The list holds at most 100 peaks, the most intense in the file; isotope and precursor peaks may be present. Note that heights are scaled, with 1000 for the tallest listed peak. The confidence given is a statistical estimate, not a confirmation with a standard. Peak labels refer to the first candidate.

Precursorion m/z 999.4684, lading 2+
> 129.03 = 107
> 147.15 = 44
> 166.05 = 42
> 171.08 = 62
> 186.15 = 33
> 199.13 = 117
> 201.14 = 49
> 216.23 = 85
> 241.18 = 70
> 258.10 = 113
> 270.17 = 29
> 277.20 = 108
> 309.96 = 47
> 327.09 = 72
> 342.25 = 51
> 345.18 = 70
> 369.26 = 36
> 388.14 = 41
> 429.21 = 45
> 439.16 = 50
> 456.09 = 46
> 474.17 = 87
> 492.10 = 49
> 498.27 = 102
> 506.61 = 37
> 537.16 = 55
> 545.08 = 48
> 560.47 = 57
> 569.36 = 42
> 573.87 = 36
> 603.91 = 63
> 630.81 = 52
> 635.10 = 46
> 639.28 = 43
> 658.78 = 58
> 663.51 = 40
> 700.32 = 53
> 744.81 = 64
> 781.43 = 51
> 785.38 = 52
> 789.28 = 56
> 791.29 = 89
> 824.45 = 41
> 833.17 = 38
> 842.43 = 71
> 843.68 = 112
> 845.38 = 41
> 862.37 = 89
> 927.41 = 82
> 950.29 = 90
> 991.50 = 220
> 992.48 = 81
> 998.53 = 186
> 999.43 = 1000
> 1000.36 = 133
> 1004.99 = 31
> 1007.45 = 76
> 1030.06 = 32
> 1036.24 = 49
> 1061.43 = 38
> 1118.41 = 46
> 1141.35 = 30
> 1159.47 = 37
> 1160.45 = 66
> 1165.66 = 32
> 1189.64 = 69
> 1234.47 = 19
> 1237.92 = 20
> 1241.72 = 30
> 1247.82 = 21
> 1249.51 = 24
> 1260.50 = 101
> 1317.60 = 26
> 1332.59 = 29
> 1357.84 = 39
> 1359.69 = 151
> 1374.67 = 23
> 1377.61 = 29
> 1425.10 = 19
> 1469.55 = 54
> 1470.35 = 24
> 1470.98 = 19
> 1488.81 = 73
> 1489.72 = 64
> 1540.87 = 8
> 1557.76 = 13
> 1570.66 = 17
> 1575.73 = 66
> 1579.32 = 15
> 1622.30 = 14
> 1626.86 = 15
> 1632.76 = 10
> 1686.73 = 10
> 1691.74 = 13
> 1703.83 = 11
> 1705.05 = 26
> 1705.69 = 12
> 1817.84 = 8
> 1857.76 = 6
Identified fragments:
166.05	y1+ +F
639.28	y5+
1007.45	y9+
201.14	b2+ +TV
862.37	b9+
991.50	b10+ +E
1189.64	b12+ +PT
1260.50	b13+ +A
630.81	b13++
1359.69	b14+ +V
1488.81	b15+ +E
1575.73	b16+ +S
1703.83	b17+ +Q
369.26	b4-NH3+
845.38	b9-NH3+
1557.76	b16-H2O+
1686.73	b17-NH3+
992.48	b10+ iso1
1489.72	b15+ iso1
Top candidate: TVKGSSSSQEPTAVESQEF
ID confidence: 99%
Next best: nothing close
PTMs: none
Formula: C83H132N22O35
Theoretical neutral mass: 1996.9225 Da
Precursor error: -0.1 ppm
Intensity explained: 21%
Bonds covered: 10 of 18
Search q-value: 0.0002
Residues the ladder does not order: T1-V2, K3-Q9, P11-T12

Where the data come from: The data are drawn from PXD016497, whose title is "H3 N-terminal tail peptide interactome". organism=Xenopus laevis. The sample: material: egg extract; extract: biotinylated H3.3 N-terminal tail peptide pull-down, streptavidin beads. Digest: trypsin. Instrument: Orbitrap Fusion, HCD. Low-resolution MS/MS; allow 0.5 m/z on fragment masses.